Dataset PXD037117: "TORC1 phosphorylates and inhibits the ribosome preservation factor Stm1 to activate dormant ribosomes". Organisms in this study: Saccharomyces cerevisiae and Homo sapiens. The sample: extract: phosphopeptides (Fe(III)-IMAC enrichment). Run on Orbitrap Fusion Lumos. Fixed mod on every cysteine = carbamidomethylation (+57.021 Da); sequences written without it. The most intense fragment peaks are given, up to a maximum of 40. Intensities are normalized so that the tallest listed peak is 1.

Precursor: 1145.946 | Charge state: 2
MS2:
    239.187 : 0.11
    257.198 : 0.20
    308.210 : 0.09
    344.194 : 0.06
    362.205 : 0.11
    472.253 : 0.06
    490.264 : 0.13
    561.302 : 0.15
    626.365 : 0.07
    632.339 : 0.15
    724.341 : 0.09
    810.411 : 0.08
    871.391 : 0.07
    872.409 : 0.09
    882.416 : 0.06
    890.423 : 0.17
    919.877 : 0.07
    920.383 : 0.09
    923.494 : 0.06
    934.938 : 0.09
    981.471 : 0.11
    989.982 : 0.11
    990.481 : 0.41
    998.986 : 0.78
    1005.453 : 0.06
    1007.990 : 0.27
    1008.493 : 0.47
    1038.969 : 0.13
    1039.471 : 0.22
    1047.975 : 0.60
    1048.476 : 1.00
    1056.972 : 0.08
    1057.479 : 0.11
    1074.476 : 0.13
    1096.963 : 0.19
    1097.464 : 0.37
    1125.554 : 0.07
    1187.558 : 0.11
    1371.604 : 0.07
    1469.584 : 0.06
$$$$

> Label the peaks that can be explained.
1097.464 p-H3PO4^2 M+1, 257.198 b2, 1096.963 p-H3PO4^2, 890.423 y8, 632.339 y6, 561.302 y5, 490.264 y4, 1074.476 y10-H3PO4, 1187.558 y11-H3PO4, 362.205 y3, 239.187 b2-H2O, 724.341 b6, 872.409 y8-H2O, 626.365 b6-H3PO4, 472.253 y4-H2O, 1005.453 y9, 1469.584 y13-H3PO4, 344.194 y3-H2O

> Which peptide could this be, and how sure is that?
KKS(+79.97)KGDS(+79.97)DIS(+79.97)DEEAAQQSK [0.99]

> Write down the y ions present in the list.
y3, y4, y5, y6, y8 and y9.

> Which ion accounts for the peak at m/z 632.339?
The peak at m/z 632.339 is the ion y6, which here means the last 6 residues (AAQQSK), charge 1+.